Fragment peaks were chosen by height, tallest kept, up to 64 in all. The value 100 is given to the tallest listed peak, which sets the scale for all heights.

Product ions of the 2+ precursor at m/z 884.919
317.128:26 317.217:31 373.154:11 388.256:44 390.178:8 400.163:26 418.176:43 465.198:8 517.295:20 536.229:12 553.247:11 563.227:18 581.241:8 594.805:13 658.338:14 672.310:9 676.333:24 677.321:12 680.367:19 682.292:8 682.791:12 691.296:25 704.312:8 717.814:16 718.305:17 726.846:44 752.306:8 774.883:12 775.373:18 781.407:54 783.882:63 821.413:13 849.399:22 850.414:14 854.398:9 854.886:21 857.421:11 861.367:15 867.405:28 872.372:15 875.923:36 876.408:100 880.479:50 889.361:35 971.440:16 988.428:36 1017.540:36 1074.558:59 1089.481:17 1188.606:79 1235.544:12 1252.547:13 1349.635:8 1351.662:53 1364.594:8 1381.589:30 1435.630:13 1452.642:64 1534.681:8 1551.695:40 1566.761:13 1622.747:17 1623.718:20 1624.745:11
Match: AMNTYNGHVTYEAVAK
Certainty: confident
PTMs: none | Chemical formula: C77H117N21O25S | Theoretical neutral mass: 1767.8250 Da | Intensity explained: 80% | Cleavages seen: 15 of 15 | Residues whose order the peaks leave open: none
Labelled peaks: 317.128 (b3+), 317.217 (y3+), 388.256 (y4+), 390.178 (a4+), 400.163 (b4-H2O+), 418.176 (b4+), 465.198 (int. TYEA), 517.295 (y5+), 553.247 (a5+), 563.227 (b5-H2O+), 581.241 (b5+), 594.805 (y11++), 676.333 (y12++), 680.367 (y6+), 682.292 (b12-H2O++), 682.791 (b12-NH3++), 691.296 (b12++), 717.814 (b13-H2O++), 718.305 (b13-NH3++), 752.306 (b7+), 774.883 (y14-H2O++), 775.373 (y14-NH3++), 781.407 (y7+), 783.882 (y14++), 849.399 (y15++), 861.367 (a8+), 875.923 (p-H2O++), 876.408 (p-NH3++), 880.479 (y8+), 889.361 (b8+), 988.428 (b9+), 1017.540 (y9+), 1074.558 (y10+), 1089.481 (b10+), 1188.606 (y11+), 1252.547 (b11+), 1351.662 (y12+), 1381.589 (b12+), 1452.642 (b13+), 1534.681 (b14-NH3+), 1551.695 (b14+), 1566.761 (y14+), 1622.747 (b15+)

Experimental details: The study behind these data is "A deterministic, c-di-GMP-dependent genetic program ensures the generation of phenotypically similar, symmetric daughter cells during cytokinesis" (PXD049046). Origin (species): Myxococcus xanthus. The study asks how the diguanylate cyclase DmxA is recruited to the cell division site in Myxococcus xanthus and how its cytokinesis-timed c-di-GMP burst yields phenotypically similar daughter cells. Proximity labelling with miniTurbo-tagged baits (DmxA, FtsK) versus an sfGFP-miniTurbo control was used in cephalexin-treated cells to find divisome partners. The sample: material: cells; treatment: biotin 100 µM and cephalexin 35 µg/ml; time: 4 h; medium: 1% CTT liquid medium; extract: streptavidin enrichment of biotinylated proteins, on-bead tryptic digest. Protease used: trypsin. Spectra were recorded on Orbitrap Exploris 480 using HCD fragmentation.